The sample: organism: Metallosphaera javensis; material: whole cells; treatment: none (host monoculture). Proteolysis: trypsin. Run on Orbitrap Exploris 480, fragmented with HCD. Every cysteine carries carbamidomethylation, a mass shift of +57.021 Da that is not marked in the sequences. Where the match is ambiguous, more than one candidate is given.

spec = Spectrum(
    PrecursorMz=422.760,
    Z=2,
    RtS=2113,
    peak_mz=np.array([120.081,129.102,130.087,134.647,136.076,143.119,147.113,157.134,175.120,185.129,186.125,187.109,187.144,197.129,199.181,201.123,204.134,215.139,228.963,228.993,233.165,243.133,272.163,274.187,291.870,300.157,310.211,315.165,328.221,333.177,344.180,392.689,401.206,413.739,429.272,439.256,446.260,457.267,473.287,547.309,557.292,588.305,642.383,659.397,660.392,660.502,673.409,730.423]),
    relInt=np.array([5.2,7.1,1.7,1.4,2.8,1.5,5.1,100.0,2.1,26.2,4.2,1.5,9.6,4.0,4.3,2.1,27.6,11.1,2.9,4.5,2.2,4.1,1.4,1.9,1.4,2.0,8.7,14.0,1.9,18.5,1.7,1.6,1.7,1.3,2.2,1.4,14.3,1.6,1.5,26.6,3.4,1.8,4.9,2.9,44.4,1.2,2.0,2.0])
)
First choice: AILTLEGK, probability 99%
Formula: C38H69N9O12
Share of listed intensity explained: 86%
Cleavages seen: 6 of 7
Identified fragments: 129.102 -> y1-H2O, 130.087 -> y1-NH3, 147.113 -> y1, 157.134 -> a2, 185.129 -> b2, 186.125 -> y2-H2O, 187.109 -> y2-NH3, 187.144 -> int(LT-CO), 197.129 -> int(LT-H2O), 204.134 -> y2, 215.139 -> int(LT), 243.133 -> int(LE), 300.157 -> int(LEG), 310.211 -> int(ILT-H2O), 315.165 -> y3-H2O, 328.221 -> int(ILT), 333.177 -> y3, 344.180 -> int(TLE), 401.206 -> int(TLEG), 446.260 -> y4, 457.267 -> int(LTLE), 547.309 -> y5, 642.383 -> y6-H2O, 660.392 -> y6